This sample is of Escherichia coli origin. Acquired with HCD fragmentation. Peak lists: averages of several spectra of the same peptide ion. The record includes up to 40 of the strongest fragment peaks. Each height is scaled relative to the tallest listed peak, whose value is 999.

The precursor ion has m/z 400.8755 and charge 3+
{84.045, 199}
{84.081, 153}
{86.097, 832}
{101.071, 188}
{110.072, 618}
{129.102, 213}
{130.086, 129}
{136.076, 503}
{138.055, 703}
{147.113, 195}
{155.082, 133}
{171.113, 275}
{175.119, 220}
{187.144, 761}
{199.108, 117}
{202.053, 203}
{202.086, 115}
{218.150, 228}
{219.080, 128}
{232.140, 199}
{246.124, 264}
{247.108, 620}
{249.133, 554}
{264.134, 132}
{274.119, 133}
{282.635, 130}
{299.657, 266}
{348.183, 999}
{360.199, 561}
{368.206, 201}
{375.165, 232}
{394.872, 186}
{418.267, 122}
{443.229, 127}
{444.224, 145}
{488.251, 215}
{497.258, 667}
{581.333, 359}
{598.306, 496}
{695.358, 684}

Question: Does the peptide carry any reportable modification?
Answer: No, there is none to report.

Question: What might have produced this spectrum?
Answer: QYTIPTHQGR
Certainty: near certain, 99%

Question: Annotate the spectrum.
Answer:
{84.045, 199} immonium Q-17
{84.081, 153} unassigned
{86.097, 832} immonium L/I
{101.071, 188} a1
{110.072, 618} immonium H
{129.102, 213} unassigned
{130.086, 129} unassigned
{136.076, 503} immonium Y
{138.055, 703} unassigned
{147.113, 195} unassigned
{155.082, 133} unassigned
{171.113, 275} int. PT-28
{175.119, 220} y1
{187.144, 761} unassigned
{199.108, 117} int. PT
{202.053, 203} unassigned
{202.086, 115} unassigned
{218.150, 228} unassigned
{219.080, 128} unassigned
{232.140, 199} y2
{246.124, 264} unassigned
{247.108, 620} unassigned
{249.133, 554} y4^2+
{264.134, 132} a2
{274.119, 133} b2-18
{282.635, 130} unassigned
{299.657, 266} y5^2+
{348.183, 999} y6^2+
{360.199, 561} y3
{368.206, 201} unassigned
{375.165, 232} b3-18
{394.872, 186} prec-18^3+
{418.267, 122} unassigned
{443.229, 127} unassigned
{444.224, 145} unassigned
{488.251, 215} b4-18
{497.258, 667} y4
{581.333, 359} unassigned
{598.306, 496} y5
{695.358, 684} y6

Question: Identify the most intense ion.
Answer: m/z 348.183 is identified as y6^2+, representing the last 6 residues (PTHQGR), charge 2+.